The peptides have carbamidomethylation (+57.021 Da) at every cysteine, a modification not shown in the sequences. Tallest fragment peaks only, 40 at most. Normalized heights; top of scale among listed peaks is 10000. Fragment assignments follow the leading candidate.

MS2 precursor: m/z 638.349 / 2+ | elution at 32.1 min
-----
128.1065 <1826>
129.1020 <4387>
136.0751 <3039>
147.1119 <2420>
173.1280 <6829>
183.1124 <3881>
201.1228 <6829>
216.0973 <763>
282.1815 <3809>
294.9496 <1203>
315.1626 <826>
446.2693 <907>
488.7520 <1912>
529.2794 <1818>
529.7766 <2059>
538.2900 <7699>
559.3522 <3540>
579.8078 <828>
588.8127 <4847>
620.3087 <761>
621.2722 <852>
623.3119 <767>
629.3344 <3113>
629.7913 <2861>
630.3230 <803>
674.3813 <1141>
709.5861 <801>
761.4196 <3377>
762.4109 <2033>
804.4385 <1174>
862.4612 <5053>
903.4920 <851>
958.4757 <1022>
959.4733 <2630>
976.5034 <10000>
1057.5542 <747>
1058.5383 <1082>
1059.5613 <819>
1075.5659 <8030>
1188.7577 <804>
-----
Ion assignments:
976.5034  y9
1075.5659  y10
538.2900  y10²⁺
173.1280  a2
201.1228  b2
862.4612  y8
588.8127  y11²⁺
129.1020  y1-H2O
183.1124  b2-H2O
282.1815  b3-H2O
559.3522  y5
761.4196  y7
629.3344  p-H2O²⁺
959.4733  y9-NH3
147.1119  y1
529.7766  y10-NH3²⁺
488.7520  y9²⁺
529.2794  y10-H2O²⁺
674.3813  y6
1058.5383  y10-NH3
446.2693  y4
579.8078  y11-H2O²⁺
315.1626  int(TVN)
216.0973  int(NT)
1057.5542  y10-H2O
Sequences that fit:
1. VTVNTSDLGNKK: 0.99
Chemical formula: C53H94N16O20
Monoisotopic mass: 1274.6830 Da
Matched intensity: 82%
Cleavages seen: 9 of 11
Protein match: Inositol 1,4,5-trisphosphate-gated calcium channel ITPR1 (ITPR1, Q14643)
Species: Homo sapiens
Observed mass: 1274.683 Da
Stretches of unproven order: G9-K11

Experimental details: Sample organism: Homo sapiens. Fragmentation: HCD.